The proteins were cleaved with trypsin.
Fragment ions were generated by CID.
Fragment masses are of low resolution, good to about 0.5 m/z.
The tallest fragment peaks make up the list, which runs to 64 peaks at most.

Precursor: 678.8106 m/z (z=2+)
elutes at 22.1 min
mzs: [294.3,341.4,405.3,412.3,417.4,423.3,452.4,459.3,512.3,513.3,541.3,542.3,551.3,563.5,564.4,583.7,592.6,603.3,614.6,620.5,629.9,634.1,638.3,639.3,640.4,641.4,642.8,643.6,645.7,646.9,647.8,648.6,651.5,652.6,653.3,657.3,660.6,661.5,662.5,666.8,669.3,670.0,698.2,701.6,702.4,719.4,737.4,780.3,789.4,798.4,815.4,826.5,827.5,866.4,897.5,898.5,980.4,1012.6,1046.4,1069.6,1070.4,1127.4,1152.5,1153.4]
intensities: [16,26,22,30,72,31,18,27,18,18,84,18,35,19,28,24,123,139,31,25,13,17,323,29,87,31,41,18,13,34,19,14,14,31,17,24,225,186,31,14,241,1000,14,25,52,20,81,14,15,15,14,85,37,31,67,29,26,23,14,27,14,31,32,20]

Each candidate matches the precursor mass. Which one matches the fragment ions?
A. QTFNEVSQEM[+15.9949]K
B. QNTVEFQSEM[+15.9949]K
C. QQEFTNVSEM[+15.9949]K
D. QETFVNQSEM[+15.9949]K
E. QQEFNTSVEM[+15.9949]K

QTFNEVSQEM[+15.9949]K, labeled A. Compare the matched b and y ions: 12 for A, 5 for B, 5 for C, 5 for D and 5 for E.

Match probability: 99%
Marked peaks:
* 423.3 = y3
* 551.3 = y4
* 564.4 = y9++
* 603.3 = b5-NH3
* 638.3 = y5
* 639.3 = y5 isotope
* 670.0 = prec-H2O++
* 702.4 = b6-NH3
* 737.4 = y6
* 866.4 = y7
* 980.4 = y8